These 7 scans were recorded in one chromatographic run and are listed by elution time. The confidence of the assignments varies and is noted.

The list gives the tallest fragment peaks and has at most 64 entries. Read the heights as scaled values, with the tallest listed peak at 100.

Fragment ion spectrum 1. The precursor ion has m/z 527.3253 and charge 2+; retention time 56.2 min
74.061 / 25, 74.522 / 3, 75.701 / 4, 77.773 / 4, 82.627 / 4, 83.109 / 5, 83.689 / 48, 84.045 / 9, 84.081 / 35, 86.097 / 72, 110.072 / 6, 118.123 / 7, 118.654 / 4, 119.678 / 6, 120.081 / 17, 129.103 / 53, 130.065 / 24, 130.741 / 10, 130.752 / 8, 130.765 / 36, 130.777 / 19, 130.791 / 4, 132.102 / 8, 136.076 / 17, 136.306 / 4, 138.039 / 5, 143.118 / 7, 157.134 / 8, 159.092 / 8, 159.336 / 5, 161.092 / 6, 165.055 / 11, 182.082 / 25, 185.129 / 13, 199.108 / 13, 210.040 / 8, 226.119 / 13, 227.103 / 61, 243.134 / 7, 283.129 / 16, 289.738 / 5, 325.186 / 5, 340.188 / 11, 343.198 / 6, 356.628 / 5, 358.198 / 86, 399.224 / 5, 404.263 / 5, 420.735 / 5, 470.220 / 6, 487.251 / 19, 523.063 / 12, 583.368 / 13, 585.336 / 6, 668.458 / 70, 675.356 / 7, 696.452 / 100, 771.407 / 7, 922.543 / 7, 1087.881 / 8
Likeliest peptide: no confident match
Precursor neutral mass: 1052.636 Da

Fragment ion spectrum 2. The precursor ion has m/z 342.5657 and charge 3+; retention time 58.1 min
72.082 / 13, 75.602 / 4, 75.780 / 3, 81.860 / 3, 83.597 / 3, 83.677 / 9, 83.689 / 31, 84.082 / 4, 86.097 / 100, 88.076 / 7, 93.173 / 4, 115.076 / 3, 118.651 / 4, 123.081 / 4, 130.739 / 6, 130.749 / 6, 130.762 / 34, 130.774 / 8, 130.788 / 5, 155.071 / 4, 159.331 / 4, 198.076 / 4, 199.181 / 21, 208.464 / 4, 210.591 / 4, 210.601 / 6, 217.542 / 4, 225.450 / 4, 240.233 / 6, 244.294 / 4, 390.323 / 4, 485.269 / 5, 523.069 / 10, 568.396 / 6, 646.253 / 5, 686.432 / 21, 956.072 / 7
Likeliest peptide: unidentified
Precursor neutral mass: 1024.675 Da

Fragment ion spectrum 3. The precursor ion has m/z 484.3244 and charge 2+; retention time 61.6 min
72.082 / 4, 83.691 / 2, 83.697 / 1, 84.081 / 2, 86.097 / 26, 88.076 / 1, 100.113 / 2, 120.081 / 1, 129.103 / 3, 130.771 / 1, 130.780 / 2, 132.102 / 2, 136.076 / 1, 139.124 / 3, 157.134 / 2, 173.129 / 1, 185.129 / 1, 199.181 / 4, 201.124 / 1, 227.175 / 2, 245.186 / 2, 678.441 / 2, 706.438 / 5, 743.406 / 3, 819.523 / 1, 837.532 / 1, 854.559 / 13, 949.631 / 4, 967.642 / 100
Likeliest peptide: ISRRPLLL
Confidence: probable, 85%
Modifications: none | Explained intensity: 79% | Species: Homo sapiens | Precursor neutral mass: 966.634 Da
Assigned peaks:
72.082 / 4 none, 83.691 / 2 none, 83.697 / 1 none, 84.081 / 2 none, 86.097 / 26 imm. L/I, 88.076 / 1 none, 100.113 / 2 none, 120.081 / 1 none, 129.103 / 3 none, 130.771 / 1 none, 130.780 / 2 none, 132.102 / 2 y1, 136.076 / 1 none, 139.124 / 3 none, 157.134 / 2 none, 173.129 / 1 a2, 185.129 / 1 none, 199.181 / 4 none, 201.124 / 1 b2, 227.175 / 2 y2-18, 245.186 / 2 y2, 678.441 / 2 none, 706.438 / 5 b6-17, 743.406 / 3 none, 819.523 / 1 b7-17, 837.532 / 1 y7-17, 854.559 / 13 y7, 949.631 / 4 none, 967.642 / 100 p

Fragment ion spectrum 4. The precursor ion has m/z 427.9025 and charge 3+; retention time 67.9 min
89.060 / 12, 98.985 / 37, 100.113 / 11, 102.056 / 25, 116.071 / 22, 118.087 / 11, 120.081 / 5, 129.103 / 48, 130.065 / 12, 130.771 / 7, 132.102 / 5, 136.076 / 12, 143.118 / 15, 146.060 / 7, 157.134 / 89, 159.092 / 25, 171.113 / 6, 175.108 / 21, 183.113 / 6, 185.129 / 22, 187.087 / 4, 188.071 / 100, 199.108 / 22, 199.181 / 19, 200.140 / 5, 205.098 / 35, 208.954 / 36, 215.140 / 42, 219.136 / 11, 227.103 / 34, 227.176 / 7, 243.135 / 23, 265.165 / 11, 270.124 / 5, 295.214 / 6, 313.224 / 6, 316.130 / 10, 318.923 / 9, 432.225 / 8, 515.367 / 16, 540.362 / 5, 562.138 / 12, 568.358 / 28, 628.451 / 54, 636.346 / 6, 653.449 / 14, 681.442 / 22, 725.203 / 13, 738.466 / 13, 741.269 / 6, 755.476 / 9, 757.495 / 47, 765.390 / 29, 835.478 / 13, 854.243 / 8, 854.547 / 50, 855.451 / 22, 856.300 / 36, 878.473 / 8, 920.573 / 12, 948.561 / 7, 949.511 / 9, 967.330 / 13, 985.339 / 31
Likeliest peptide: KAIPRPDGIEW
Confidence: probable, 90%
Modifications: none | Explained intensity: 12% | Species: Homo sapiens | Precursor neutral mass: 1280.686 Da
Assigned peaks:
89.060 / 12 none, 98.985 / 37 none, 100.113 / 11 none, 102.056 / 25 imm. E, 116.071 / 22 none, 118.087 / 11 none, 120.081 / 5 none, 129.103 / 48 none, 130.065 / 12 none, 130.771 / 7 none, 132.102 / 5 none, 136.076 / 12 none, 143.118 / 15 none, 146.060 / 7 none, 157.134 / 89 none, 159.092 / 25 imm. W, 171.113 / 6 none, 175.108 / 21 none, 183.113 / 6 b2-17, 185.129 / 22 none, 187.087 / 4 y1-18, 188.071 / 100 none, 199.108 / 22 none, 199.181 / 19 none, 200.140 / 5 b2, 205.098 / 35 y1, 208.954 / 36 none, 215.140 / 42 none, 219.136 / 11 none, 227.103 / 34 none, 227.176 / 7 none, 243.135 / 23 none, 265.165 / 11 none, 270.124 / 5 none, 295.214 / 6 b3-18, 313.224 / 6 b3, 316.130 / 10 y2-18, 318.923 / 9 none, 432.225 / 8 none, 515.367 / 16 none, 540.362 / 5 none, 562.138 / 12 none, 568.358 / 28 none, 628.451 / 54 none, 636.346 / 6 none, 653.449 / 14 none, 681.442 / 22 none, 725.203 / 13 none, 738.466 / 13 none, 741.269 / 6 none, 755.476 / 9 none, 757.495 / 47 none, 765.390 / 29 none, 835.478 / 13 b8, 854.243 / 8 none, 854.547 / 50 none, 855.451 / 22 none, 856.300 / 36 none, 878.473 / 8 none, 920.573 / 12 a9, 948.561 / 7 b9, 949.511 / 9 none, 967.330 / 13 none, 985.339 / 31 none

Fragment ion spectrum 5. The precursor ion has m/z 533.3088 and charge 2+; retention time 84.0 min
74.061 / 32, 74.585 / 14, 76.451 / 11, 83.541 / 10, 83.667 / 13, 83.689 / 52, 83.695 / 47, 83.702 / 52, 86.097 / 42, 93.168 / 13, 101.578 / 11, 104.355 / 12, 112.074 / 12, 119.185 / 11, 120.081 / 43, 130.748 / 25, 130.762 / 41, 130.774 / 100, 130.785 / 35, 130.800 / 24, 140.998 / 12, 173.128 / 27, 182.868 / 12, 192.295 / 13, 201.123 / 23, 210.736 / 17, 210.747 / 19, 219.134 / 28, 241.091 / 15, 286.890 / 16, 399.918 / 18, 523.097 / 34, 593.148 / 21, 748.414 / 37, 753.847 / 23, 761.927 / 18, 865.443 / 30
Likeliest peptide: none found
Precursor neutral mass: 1064.603 Da

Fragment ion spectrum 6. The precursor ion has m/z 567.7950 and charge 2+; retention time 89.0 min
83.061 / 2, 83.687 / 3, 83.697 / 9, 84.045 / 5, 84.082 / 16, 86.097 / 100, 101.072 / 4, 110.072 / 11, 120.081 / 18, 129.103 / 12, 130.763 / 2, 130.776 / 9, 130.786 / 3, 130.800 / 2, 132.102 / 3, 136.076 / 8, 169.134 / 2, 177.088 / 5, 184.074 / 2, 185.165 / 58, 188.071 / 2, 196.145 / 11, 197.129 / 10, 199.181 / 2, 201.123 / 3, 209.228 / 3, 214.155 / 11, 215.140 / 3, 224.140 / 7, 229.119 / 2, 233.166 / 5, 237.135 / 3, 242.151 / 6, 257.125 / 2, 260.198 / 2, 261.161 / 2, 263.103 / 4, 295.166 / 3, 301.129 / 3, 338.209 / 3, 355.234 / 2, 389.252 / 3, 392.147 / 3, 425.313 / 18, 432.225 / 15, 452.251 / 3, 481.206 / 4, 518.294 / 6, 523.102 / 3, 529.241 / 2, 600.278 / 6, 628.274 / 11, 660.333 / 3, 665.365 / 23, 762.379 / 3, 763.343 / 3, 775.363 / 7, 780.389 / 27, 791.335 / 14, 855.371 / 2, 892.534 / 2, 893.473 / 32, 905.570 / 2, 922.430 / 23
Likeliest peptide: VIFDEVHYL
Confidence: uncertain, 60%
Other possibilities: VIFDEVHYI - outside chance, 30%
Leucine and isoleucine cannot be told apart here.
Precursor neutral mass: 1133.575 Da
Assigned peaks, taking the likeliest candidate:
83.061 / 2 none, 83.687 / 3 none, 83.697 / 9 none, 84.045 / 5 imm. E-18, 84.082 / 16 none, 86.097 / 100 imm. L/I, 101.072 / 4 none, 110.072 / 11 imm. H, 120.081 / 18 imm. F, 129.103 / 12 none, 130.763 / 2 none, 130.776 / 9 none, 130.786 / 3 none, 130.800 / 2 none, 132.102 / 3 y1, 136.076 / 8 imm. Y, 169.134 / 2 none, 177.088 / 5 none, 184.074 / 2 none, 185.165 / 58 a2, 188.071 / 2 none, 196.145 / 11 none, 197.129 / 10 none, 199.181 / 2 none, 201.123 / 3 int EV-28, 209.228 / 3 none, 214.155 / 11 none, 215.140 / 3 none, 224.140 / 7 none, 229.119 / 2 int EV, 233.166 / 5 int IF-28, 237.135 / 3 int VH, 242.151 / 6 none, 257.125 / 2 none, 260.198 / 2 none, 261.161 / 2 int IF, 263.103 / 4 int FD, 295.166 / 3 y2, 301.129 / 3 int HY, 338.209 / 3 none, 355.234 / 2 none, 389.252 / 3 none, 392.147 / 3 int FDE, 425.313 / 18 none, 432.225 / 15 y3, 452.251 / 3 none, 481.206 / 4 int DEVH, 518.294 / 6 none, 523.102 / 3 none, 529.241 / 2 int EVHY, 600.278 / 6 none, 628.274 / 11 none, 660.333 / 3 y5, 665.365 / 23 none, 762.379 / 3 none, 763.343 / 3 none, 775.363 / 7 y6, 780.389 / 27 none, 791.335 / 14 none, 855.371 / 2 none, 892.534 / 2 none, 893.473 / 32 none, 905.570 / 2 none, 922.430 / 23 y7

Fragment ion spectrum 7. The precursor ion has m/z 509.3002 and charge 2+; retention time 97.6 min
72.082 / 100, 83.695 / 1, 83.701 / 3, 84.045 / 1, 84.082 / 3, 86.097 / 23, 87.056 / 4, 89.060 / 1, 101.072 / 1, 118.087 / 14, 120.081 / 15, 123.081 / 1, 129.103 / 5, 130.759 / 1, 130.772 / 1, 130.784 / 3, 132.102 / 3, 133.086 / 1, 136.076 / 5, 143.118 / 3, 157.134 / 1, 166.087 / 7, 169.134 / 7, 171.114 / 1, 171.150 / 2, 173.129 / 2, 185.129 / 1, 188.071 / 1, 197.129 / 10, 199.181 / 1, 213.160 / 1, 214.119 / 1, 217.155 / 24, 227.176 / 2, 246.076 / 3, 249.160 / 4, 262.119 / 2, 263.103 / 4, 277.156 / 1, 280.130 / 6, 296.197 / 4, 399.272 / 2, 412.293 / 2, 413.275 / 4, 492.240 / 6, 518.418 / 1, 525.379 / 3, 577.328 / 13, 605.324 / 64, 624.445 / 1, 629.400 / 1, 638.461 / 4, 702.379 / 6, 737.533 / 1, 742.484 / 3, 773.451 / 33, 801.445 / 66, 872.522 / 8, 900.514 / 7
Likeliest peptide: RMFGIPVVV
Confidence: probable, 90%
Modifications: none | Explained intensity: 81% | Species: Homo sapiens | Precursor neutral mass: 1016.586 Da
Assigned peaks:
72.082 / 100 imm. V, 83.695 / 1 none, 83.701 / 3 none, 84.045 / 1 none, 84.082 / 3 none, 86.097 / 23 imm. L/I, 87.056 / 4 none, 89.060 / 1 none, 101.072 / 1 none, 118.087 / 14 y1, 120.081 / 15 imm. F, 123.081 / 1 none, 129.103 / 5 none, 130.759 / 1 none, 130.772 / 1 none, 130.784 / 3 none, 132.102 / 3 none, 133.086 / 1 none, 136.076 / 5 none, 143.118 / 3 int GI-28, 157.134 / 1 none, 166.087 / 7 none, 169.134 / 7 int PV-28, 171.114 / 1 int GI, 171.150 / 2 none, 173.129 / 2 none, 185.129 / 1 none, 188.071 / 1 none, 197.129 / 10 int PV, 199.181 / 1 none, 213.160 / 1 none, 214.119 / 1 none, 217.155 / 24 y2, 227.176 / 2 none, 246.076 / 3 none, 249.160 / 4 none, 262.119 / 2 none, 263.103 / 4 none, 277.156 / 1 none, 280.130 / 6 none, 296.197 / 4 int PVV, 399.272 / 2 none, 412.293 / 2 none, 413.275 / 4 y4, 492.240 / 6 b4, 518.418 / 1 none, 525.379 / 3 none, 577.328 / 13 a5, 605.324 / 64 b5, 624.445 / 1 none, 629.400 / 1 none, 638.461 / 4 none, 702.379 / 6 b6, 737.533 / 1 none, 742.484 / 3 none, 773.451 / 33 a7, 801.445 / 66 b7, 872.522 / 8 a8, 900.514 / 7 b8

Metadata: This sample is of Homo sapiens origin. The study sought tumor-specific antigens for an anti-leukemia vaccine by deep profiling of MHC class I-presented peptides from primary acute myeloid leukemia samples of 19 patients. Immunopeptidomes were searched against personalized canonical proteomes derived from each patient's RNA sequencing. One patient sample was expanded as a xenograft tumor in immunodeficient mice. Which protease was used? None; the peptides were measured undigested. Note that the instrument was Q Exactive HF.